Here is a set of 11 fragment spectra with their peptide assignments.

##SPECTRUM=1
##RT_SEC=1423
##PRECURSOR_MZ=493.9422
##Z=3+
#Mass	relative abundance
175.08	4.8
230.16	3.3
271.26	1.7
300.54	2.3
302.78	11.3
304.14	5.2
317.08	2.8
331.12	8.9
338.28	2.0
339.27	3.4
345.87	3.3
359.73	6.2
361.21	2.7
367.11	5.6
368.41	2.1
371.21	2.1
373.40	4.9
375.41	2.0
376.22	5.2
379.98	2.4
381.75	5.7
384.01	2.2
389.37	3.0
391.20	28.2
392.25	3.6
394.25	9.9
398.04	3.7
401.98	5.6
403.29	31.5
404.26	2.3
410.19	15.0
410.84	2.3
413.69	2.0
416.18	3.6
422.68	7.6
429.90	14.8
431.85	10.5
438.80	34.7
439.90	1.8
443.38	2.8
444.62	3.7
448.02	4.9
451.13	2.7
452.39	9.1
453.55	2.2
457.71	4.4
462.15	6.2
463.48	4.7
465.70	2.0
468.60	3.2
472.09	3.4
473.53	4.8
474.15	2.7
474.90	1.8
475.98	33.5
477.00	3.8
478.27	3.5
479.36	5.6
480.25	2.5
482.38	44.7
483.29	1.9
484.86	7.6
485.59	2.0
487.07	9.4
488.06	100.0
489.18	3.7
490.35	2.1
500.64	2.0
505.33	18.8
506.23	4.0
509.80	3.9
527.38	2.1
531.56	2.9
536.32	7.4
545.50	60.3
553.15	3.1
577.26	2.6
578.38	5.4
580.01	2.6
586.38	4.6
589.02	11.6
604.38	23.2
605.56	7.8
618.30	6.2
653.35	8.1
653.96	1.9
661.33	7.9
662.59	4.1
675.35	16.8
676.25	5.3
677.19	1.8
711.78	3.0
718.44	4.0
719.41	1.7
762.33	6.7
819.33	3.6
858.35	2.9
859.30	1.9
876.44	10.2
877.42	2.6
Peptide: K[+229.1629]FVGGSGQVSER
Est. probability: 98%
Monoisotopic mass: 1478.8044 Da
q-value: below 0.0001
Ions assigned:
  175.08 y1
  302.78 b3^2
  304.14 y2
  331.12 b4^2
  391.20 y3
  392.25 y3 iso1
  394.25 b6-H2O^2
  403.29 b6^2
  410.19 y8^2
  429.90 y9-H2O^2
  431.85 b7^2
  438.80 y9^2
  487.07 b8-H2O^2
  505.33 b2
  506.23 b2 iso1
  545.50 b9^2
  586.38 b3-H2O
  589.02 b10^2
  604.38 b3
  605.56 b3 iso1
  618.30 y5
  653.35 b11^2
  661.33 b4
  675.35 y6
  676.25 y6 iso1
  718.44 b5
  719.41 b5 iso1
  762.33 y7
  819.33 y8
  876.44 y9
  877.42 y9 iso1

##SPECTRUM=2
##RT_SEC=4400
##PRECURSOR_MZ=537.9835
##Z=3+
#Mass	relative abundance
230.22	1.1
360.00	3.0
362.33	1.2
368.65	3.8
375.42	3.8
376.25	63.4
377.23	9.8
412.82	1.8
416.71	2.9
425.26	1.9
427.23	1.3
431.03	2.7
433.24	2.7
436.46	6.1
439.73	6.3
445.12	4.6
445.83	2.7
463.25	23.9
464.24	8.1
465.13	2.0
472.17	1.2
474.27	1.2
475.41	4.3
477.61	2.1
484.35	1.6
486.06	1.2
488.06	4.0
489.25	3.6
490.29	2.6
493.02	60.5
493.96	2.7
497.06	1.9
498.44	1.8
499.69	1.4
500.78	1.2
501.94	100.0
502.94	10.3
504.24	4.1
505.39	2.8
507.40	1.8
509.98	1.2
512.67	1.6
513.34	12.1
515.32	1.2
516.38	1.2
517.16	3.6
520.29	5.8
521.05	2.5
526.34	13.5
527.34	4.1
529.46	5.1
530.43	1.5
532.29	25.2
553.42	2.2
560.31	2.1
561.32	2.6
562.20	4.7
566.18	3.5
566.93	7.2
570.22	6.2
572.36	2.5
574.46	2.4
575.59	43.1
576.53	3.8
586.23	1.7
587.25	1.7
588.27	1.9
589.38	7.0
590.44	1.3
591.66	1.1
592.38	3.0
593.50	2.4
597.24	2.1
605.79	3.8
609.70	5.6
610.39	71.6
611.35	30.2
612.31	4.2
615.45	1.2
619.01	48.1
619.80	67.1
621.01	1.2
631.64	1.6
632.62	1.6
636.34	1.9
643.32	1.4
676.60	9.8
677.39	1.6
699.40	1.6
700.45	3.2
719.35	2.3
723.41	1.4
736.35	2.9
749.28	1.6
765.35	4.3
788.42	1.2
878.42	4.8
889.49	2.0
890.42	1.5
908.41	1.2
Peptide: K[+229.1629]SDVETIFSK[+229.1629]
Est. probability: 90%
Monoisotopic mass: 1610.9285 Da
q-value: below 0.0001
Ions assigned:
  376.25 y1
  377.23 y1 iso1
  463.25 y2
  464.24 y2 iso1
  493.02 b7-H2O^2
  501.94 b7^2
  560.31 b3
  575.59 b8^2
  592.38 y3-H2O
  610.39 y3
  611.35 y3 iso1
  619.01 b9^2
  889.49 b6
  890.42 b6 iso1

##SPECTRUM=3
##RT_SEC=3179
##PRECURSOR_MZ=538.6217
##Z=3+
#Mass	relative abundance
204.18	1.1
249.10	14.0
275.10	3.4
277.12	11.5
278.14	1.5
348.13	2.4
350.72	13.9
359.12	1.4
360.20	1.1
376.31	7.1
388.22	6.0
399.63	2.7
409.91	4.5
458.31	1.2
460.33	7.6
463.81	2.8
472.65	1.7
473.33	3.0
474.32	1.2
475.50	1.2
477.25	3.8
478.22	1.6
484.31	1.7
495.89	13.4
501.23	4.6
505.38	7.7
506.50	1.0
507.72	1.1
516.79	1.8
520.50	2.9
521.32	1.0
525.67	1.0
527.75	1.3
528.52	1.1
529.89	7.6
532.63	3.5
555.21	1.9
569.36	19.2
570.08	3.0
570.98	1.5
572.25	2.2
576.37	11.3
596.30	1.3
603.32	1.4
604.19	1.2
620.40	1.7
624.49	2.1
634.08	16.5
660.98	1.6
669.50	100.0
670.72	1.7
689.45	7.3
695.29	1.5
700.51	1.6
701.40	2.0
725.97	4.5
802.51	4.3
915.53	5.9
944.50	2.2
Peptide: YLAEFATGNDRK[+229.1629]
Est. probability: 99%
Monoisotopic mass: 1612.8412 Da
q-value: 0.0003
Ions assigned:
  249.10 a2
  277.12 b2
  376.31 y1
  409.91 y5^2
  460.33 y6^2
  477.25 b4
  478.22 b4 iso1
  495.89 y7^2
  569.36 y8^2
  624.49 b5
  634.08 y9^2
  669.50 y10^2
  725.97 y11^2

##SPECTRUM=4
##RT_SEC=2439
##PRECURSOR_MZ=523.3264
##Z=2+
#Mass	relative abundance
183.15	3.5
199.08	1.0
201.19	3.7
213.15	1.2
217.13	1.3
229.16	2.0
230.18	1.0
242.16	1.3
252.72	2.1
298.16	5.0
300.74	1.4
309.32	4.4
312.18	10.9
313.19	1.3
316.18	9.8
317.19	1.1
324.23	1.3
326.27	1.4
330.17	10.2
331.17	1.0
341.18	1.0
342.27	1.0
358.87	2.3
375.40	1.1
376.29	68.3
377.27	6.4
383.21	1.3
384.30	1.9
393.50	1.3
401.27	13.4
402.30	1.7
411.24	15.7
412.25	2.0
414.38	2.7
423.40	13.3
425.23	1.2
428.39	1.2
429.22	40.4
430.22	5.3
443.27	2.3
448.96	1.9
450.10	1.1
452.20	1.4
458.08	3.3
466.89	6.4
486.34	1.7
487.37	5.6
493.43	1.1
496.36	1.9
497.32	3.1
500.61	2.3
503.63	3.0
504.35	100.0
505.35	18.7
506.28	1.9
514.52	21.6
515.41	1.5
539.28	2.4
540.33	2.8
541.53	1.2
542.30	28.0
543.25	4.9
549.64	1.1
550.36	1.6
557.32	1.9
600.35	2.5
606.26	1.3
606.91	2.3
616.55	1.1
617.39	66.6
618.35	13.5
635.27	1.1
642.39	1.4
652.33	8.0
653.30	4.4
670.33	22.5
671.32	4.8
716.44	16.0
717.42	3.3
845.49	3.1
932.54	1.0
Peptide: ISEVLQK[+229.1629]
Est. probability: 99%
Monoisotopic mass: 1044.6382 Da
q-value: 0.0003
Ions assigned:
  183.15 b2-H2O
  201.19 b2
  312.18 b3-H2O
  330.17 b3
  358.87 y4^2
  376.29 y1
  377.27 y1 iso1
  401.27 a4
  411.24 b4-H2O
  412.25 b4-H2O iso1
  423.40 y5^2
  429.22 b4
  430.22 b4 iso1
  466.89 y6^2
  487.37 y2-NH3
  504.35 y2
  505.35 y2 iso1
  514.52 precursor-H2O^2
  542.30 b5
  543.25 b5 iso1
  600.35 y3-NH3
  617.39 y3
  618.35 y3 iso1
  652.33 b6-H2O
  670.33 b6
  671.32 b6 iso1
  716.44 y4
  717.42 y4 iso1
  845.49 y5

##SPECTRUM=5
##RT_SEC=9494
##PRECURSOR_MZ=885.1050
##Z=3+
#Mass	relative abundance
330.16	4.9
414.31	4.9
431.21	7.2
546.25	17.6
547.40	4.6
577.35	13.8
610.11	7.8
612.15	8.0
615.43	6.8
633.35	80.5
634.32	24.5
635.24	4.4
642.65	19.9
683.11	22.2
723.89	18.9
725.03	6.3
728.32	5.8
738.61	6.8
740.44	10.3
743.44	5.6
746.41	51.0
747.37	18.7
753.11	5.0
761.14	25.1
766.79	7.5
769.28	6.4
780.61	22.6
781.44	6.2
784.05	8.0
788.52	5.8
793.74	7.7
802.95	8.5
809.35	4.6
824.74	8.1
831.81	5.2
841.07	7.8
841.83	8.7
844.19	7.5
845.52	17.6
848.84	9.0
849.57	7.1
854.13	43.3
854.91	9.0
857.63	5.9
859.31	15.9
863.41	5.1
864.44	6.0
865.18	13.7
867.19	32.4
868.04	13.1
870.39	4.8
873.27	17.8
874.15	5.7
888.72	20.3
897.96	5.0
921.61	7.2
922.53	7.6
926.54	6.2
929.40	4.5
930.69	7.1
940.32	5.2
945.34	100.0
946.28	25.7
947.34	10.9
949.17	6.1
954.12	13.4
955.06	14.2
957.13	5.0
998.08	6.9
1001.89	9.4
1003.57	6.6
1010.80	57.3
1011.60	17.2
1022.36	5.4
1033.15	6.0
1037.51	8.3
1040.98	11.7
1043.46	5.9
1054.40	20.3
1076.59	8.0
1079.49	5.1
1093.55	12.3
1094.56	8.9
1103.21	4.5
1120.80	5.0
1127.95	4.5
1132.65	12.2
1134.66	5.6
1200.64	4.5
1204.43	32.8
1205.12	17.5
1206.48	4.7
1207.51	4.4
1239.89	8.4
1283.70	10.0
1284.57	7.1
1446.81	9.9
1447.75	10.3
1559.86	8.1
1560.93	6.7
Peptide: [+229.1629]-ALYYWNNEYIM[+15.9949]SLISDNAAR picked at isotope +1
Est. probability: 98%
Monoisotopic mass: 2651.2893 Da
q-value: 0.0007
Ions assigned:
  414.31 b2
  431.21 y4
  546.25 y5
  577.35 b3
  633.35 y6
  634.32 y6 iso1
  728.32 y7-H2O
  740.44 b4
  746.41 y7
  747.37 y7 iso1
  780.61 b10^2
  854.13 b11^2
  859.31 y8
  926.54 b5
  945.34 b13-H2O^2
  954.12 b13^2
  957.13 y16^2
  1010.80 b14^2
  1054.40 b15^2
  1093.55 y10
  1094.56 y10 iso1
  1204.43 b18^2
  1206.48 y11
  1207.51 y11 iso1
  1239.89 b19^2
  1283.70 b8
  1284.57 b8 iso1
  1446.81 b9
  1447.75 b9 iso1
  1559.86 b10
  1560.93 b10 iso1

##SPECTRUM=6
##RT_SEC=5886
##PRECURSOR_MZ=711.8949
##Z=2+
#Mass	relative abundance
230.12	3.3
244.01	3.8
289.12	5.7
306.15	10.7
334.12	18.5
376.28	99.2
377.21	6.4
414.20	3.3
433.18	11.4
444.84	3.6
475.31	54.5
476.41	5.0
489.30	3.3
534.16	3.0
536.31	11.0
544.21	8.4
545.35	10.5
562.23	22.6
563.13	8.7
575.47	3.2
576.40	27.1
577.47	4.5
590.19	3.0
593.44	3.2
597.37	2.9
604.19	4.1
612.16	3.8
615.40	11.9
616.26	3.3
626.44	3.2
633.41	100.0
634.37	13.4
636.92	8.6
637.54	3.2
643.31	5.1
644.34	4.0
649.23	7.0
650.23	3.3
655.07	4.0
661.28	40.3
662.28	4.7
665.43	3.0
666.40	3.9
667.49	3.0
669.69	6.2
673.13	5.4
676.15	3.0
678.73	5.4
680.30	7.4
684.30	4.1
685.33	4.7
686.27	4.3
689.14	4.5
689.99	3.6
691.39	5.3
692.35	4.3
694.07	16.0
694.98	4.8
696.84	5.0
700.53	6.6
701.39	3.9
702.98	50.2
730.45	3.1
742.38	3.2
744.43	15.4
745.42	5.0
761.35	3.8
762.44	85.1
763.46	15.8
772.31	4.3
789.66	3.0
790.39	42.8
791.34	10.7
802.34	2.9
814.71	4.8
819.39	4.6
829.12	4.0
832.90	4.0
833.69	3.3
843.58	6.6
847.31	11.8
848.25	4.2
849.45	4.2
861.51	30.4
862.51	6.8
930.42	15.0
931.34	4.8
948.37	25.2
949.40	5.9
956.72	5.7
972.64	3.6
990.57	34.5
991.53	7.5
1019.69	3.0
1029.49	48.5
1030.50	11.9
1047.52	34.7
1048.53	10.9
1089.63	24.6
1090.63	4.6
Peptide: WFVEVEGTVK[+229.1629]
Est. probability: 99%
Monoisotopic mass: 1421.7758 Da
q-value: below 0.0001
Ions assigned:
  306.15 a2
  334.12 b2
  376.28 y1
  377.21 y1 iso1
  433.18 b3
  475.31 y2
  476.41 y2 iso1
  534.16 a4
  536.31 y8-H2O^2
  544.21 b4-H2O
  545.35 y8^2
  562.23 b4
  563.13 b4 iso1
  576.40 y3
  577.47 y3 iso1
  615.40 y4-H2O
  616.26 y4-H2O iso1
  633.41 y4
  634.37 y4 iso1
  643.31 b5-H2O
  661.28 b5
  662.28 b5 iso1
  702.98 precursor-H2O^2
  744.43 y5-H2O
  762.44 y5
  763.46 y5 iso1
  772.31 b6-H2O
  790.39 b6
  791.34 b6 iso1
  819.39 a7
  843.58 y6-H2O
  847.31 b7
  848.25 b7 iso1
  861.51 y6
  862.51 y6 iso1
  930.42 b8-H2O
  931.34 b8-H2O iso1
  948.37 b8
  949.40 b8 iso1
  972.64 y7-H2O
  990.57 y7
  991.53 y7 iso1
  1029.49 b9-H2O
  1030.50 b9-H2O iso1
  1047.52 b9
  1048.53 b9 iso1
  1089.63 y8
  1090.63 y8 iso1

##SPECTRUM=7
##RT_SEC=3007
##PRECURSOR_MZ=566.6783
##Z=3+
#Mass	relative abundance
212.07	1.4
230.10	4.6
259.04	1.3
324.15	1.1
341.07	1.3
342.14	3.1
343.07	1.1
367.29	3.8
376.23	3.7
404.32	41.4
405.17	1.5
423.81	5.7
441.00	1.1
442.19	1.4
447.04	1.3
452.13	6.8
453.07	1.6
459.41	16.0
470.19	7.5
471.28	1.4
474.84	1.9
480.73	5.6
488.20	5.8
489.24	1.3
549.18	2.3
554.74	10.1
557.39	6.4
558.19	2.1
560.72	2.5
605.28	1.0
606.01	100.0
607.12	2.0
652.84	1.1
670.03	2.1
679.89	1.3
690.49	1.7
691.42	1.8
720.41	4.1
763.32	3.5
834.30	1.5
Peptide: EETQPPVALK[+229.1629]K[+229.1629]
Est. probability: 99%
Monoisotopic mass: 1697.0129 Da
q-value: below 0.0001
Ions assigned:
  367.29 y2^2
  376.23 y1
  404.32 y7^3
  423.81 y3^2
  459.41 y4^2
  470.19 b4-H2O
  471.28 b4-H2O iso1
  488.20 b4
  489.24 b4 iso1
  557.39 y6^2
  606.01 y7^2
  670.03 y8^2
  720.41 y9^2
  763.32 b7-H2O

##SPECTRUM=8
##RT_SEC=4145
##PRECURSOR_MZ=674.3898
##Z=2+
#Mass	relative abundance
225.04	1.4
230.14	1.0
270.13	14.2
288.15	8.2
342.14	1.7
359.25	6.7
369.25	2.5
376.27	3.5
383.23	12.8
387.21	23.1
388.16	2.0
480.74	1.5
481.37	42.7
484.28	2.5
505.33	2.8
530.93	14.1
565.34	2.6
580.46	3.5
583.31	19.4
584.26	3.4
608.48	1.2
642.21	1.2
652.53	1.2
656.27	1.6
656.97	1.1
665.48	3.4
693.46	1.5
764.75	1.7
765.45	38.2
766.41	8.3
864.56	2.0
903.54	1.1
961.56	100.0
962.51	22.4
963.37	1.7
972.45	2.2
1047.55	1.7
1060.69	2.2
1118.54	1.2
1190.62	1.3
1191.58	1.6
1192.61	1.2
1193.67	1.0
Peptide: STVVPVPYEK[+229.1629]
Est. probability: 99%
Monoisotopic mass: 1346.7649 Da
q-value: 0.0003
Ions assigned:
  270.13 b3-H2O
  288.15 b3
  369.25 b4-H2O
  376.27 y1
  387.21 b4
  388.16 b4 iso1
  481.37 y6^2
  484.28 b5
  505.33 y2
  530.93 y7^2
  565.34 b6-H2O
  580.46 y8^2
  583.31 b6
  584.26 b6 iso1
  665.48 precursor-H2O^2
  765.45 y4
  766.41 y4 iso1
  961.56 y6
  962.51 y6 iso1
  972.45 b9
  1060.69 y7

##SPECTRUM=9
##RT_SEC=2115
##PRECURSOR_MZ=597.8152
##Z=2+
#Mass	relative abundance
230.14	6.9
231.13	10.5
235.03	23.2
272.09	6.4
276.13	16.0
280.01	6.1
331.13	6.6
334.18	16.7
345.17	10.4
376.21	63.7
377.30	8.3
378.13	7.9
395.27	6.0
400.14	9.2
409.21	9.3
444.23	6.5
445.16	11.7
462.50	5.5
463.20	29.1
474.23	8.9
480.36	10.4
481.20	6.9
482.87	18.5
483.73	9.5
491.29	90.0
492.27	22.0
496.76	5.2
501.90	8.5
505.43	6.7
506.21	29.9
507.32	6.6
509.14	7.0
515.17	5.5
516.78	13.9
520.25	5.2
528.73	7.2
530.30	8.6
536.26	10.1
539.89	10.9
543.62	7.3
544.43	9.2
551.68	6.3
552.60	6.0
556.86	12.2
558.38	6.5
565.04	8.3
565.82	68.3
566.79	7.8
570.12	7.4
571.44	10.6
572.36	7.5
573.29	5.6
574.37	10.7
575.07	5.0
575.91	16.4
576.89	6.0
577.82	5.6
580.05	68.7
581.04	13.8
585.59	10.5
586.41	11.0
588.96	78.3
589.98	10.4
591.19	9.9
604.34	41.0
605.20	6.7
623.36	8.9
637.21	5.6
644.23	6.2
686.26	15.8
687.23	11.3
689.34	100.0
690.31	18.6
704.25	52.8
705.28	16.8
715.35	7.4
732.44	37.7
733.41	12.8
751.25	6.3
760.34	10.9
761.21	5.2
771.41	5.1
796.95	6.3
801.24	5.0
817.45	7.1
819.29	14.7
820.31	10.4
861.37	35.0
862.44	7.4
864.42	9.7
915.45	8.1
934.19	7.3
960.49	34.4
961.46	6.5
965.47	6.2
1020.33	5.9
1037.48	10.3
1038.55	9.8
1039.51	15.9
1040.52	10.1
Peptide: SM[+15.9949]VEQLDK[+229.1629]
Est. probability: 99%
Monoisotopic mass: 1193.6165 Da
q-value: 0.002
Ions assigned:
  235.03 b2
  334.18 b3
  376.21 y1
  377.30 y1 iso1
  445.16 b4-H2O
  463.20 b4
  474.23 y2-NH3
  491.29 y2
  492.27 y2 iso1
  588.96 precursor-H2O^2
  604.34 y3
  605.20 y3 iso1
  686.26 b6-H2O
  704.25 b6
  705.28 b6 iso1
  715.35 y4-NH3
  732.44 y4
  733.41 y4 iso1
  801.24 b7-H2O
  819.29 b7
  861.37 y5
  862.44 y5 iso1
  960.49 y6
  961.46 y6 iso1

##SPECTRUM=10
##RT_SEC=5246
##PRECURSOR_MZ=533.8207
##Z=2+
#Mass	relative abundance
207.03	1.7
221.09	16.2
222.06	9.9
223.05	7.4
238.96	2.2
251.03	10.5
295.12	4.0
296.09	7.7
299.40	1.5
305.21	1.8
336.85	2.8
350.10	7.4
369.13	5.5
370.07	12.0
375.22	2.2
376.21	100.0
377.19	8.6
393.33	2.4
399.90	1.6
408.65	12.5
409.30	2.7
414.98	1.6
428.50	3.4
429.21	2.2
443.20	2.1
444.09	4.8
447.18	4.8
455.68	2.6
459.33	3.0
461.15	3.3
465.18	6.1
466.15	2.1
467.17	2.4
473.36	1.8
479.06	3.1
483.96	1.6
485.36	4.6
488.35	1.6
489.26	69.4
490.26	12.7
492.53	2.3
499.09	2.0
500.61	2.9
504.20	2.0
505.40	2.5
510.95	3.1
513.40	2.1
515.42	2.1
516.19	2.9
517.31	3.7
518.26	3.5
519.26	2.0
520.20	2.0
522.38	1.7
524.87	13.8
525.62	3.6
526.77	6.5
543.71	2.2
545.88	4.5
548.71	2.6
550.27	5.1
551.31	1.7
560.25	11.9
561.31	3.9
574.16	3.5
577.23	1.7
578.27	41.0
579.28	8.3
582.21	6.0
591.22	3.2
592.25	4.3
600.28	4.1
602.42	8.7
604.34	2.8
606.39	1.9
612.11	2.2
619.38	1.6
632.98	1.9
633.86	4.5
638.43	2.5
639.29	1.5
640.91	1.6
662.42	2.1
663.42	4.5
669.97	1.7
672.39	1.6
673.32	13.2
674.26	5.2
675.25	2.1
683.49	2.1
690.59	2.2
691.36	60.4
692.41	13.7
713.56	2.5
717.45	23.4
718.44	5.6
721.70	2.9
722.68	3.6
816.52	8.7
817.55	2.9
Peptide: SYVDLLK[+229.1629]
Est. probability: 99%
Monoisotopic mass: 1065.6273 Da
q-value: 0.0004
Ions assigned:
  251.03 b2
  350.10 b3
  376.21 y1
  377.19 y1 iso1
  408.65 y5^2
  447.18 b4-H2O
  465.18 b4
  466.15 b4 iso1
  489.26 y2
  490.26 y2 iso1
  524.87 precursor-H2O^2
  560.25 b5-H2O
  561.31 b5-H2O iso1
  578.27 b5
  579.28 b5 iso1
  602.42 y3
  673.32 b6-H2O
  674.26 b6-H2O iso1
  691.36 b6
  692.41 b6 iso1
  717.45 y4
  718.44 y4 iso1
  816.52 y5
  817.55 y5 iso1

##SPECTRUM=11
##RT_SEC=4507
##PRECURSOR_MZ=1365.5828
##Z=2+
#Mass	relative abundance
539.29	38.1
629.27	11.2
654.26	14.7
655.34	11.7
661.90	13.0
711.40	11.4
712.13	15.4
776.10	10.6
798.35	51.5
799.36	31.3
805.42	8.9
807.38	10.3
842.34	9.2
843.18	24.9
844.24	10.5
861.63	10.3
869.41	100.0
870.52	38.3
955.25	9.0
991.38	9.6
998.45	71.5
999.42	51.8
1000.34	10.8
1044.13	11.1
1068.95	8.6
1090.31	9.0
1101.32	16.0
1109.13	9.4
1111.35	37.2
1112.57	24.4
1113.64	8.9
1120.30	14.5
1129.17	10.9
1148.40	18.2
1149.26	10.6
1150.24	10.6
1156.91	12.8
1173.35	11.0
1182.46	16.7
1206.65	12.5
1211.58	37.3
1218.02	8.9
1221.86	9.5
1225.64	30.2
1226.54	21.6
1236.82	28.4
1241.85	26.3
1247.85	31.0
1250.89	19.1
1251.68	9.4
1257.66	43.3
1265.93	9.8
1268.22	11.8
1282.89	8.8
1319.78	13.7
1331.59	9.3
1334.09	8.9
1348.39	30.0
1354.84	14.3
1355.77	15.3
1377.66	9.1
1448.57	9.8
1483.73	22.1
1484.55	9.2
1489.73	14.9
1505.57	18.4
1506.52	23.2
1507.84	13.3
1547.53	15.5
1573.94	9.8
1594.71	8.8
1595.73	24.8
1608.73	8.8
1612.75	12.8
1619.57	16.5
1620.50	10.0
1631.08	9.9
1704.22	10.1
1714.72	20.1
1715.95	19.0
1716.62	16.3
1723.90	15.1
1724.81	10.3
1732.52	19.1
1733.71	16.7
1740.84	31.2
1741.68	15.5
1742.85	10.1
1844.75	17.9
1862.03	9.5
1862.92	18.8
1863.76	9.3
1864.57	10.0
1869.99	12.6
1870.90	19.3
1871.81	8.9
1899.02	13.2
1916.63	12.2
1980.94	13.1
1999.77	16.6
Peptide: TEGDEEAEEEQEENLEASGDYK[+229.1629]
Est. probability: 99%
Monoisotopic mass: 2729.1514 Da
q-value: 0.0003
Ions assigned:
  539.29 y2
  654.26 y3
  711.40 y4
  798.35 y5
  799.36 y5 iso1
  843.18 b8-H2O
  844.24 b8-H2O iso1
  869.41 y6
  870.52 y6 iso1
  998.45 y7
  999.42 y7 iso1
  1101.32 b10-H2O
  1111.35 y8
  1225.64 y9
  1226.54 y9 iso1
  1483.73 y11
  1484.55 y11 iso1
  1505.57 b13
  1594.71 y12-NH3
  1619.57 b14
  1620.50 b14 iso1
  1732.52 b15
  1733.71 b15 iso1
  1740.84 y13
  1741.68 y13 iso1
  1869.99 y14

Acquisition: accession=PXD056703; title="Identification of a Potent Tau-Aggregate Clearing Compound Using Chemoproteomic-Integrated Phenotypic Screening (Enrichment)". Species sampled: Homo sapiens. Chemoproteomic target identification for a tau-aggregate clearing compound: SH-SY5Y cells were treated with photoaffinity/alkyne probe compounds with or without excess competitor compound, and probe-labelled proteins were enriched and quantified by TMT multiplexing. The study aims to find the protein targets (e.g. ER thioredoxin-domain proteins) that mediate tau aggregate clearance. Sample details: strain: SH-SY5Y; material: cell lysate; extract: streptavidin enrichment of probe-labelled proteins. Proteins were digested with trypsin. Tandem mass spectra were obtained on Orbitrap Fusion Lumos by means of CID fragmentation. MS2 resolution: low (0.5 m/z tolerance).